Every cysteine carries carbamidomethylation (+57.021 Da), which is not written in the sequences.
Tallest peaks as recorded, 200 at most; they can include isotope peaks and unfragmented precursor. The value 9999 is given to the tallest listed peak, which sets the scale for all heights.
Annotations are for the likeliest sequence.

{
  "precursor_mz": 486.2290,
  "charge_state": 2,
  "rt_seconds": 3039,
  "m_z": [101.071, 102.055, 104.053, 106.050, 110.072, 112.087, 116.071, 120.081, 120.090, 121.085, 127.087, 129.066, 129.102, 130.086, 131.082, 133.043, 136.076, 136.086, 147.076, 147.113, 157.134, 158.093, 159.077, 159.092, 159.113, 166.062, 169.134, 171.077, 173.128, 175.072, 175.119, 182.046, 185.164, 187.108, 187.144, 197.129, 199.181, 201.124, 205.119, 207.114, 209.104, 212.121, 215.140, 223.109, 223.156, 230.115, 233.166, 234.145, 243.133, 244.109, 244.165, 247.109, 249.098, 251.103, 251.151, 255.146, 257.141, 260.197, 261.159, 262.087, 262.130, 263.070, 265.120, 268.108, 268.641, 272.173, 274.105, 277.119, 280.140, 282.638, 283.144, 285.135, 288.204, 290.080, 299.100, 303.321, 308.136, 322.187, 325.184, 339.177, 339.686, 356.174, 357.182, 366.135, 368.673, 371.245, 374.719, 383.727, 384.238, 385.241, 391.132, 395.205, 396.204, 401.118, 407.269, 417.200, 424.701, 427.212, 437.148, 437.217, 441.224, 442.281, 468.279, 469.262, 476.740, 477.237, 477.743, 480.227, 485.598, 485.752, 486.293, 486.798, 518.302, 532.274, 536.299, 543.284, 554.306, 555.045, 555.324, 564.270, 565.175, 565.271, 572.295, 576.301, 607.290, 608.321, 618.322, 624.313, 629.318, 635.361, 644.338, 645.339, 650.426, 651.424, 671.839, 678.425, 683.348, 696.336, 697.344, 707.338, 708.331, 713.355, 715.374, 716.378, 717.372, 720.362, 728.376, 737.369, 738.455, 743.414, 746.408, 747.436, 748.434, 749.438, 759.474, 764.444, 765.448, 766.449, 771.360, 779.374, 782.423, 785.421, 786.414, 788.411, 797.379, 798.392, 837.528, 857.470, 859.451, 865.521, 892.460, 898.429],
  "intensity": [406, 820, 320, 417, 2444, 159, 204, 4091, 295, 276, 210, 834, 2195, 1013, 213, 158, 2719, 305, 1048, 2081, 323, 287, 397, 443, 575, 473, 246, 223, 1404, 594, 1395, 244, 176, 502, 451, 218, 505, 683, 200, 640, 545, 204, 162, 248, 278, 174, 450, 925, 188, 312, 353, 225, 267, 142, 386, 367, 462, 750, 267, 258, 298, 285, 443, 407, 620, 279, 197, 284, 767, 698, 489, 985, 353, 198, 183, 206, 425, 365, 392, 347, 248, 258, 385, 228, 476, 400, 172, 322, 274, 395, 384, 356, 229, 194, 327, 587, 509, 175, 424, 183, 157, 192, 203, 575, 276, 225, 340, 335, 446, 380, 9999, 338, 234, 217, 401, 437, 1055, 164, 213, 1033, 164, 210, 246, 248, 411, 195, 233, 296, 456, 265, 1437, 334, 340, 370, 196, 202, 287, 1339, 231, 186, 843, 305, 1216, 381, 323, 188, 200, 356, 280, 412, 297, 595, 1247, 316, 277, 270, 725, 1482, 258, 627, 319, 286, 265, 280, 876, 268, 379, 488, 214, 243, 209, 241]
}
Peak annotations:
147.11 y1
260.20 y2
407.27 y3
536.30 y4
696.34 y5
797.38 y6
175.07 b2
129.10 y1-H2O
130.09 y1-NH3
518.30 y4-H2O
779.37 y6-H2O
147.08 a2
437.15 internal CEF
102.06 immonium E
120.08 immonium F
133.04 immonium C(cam)
121.09 immonium F M+1
697.34 y5 M+1
Likeliest peptide: SSTCEFLK [almost certain]
Modified residues: only the fixed ones
Calculated mass: 970.4430 Da
Precursor error: +0.5 ppm
Intensity explained: 19%
Bonds covered: 6 of 7
Observed mass: 970.443 Da
Residues the ladder does not order: none

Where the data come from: Protease: trypsin. Method used for fragmentation: HCD.